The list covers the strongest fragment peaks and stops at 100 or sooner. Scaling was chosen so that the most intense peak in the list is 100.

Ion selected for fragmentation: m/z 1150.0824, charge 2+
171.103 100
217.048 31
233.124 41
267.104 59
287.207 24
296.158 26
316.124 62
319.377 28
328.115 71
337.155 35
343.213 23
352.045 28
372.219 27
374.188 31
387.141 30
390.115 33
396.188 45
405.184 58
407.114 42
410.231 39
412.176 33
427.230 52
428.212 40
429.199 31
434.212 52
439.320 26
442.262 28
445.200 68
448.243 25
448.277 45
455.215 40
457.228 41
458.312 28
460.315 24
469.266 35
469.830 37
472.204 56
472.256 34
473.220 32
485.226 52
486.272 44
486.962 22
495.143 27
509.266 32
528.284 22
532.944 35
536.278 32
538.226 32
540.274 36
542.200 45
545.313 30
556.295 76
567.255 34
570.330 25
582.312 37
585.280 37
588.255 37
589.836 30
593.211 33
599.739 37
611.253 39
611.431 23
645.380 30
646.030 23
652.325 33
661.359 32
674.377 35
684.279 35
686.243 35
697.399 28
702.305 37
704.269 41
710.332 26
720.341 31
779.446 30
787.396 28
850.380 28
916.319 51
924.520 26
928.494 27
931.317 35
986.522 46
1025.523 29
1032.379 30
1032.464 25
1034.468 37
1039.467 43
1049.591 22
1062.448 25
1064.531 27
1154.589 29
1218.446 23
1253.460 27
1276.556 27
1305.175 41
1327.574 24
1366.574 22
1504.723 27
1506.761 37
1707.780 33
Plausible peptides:
  LVGQGATAVLLDVPN[+0.9840]SEGETEAK (prob. 0.35)
  something unlisted (prob. 0.65)
Neutral mass: 2298.150 Da
Labelled peaks:
| m/z | ion |
|---|---|
| 448.243 | y4 |
| 509.266 | b6-NH3 |
| 779.446 | b9-H2O |
| 850.380 | y8 |
| 1062.448 | y10 |
| 1276.556 | y12 |

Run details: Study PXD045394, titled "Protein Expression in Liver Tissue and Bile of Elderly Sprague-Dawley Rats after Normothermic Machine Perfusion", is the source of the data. Organism: Rattus norvegicus. Recorded for this sample: strain: Sprague-Dawley; material: liver tissue. The protease here was trypsin. Mass spectrometer used: impact II.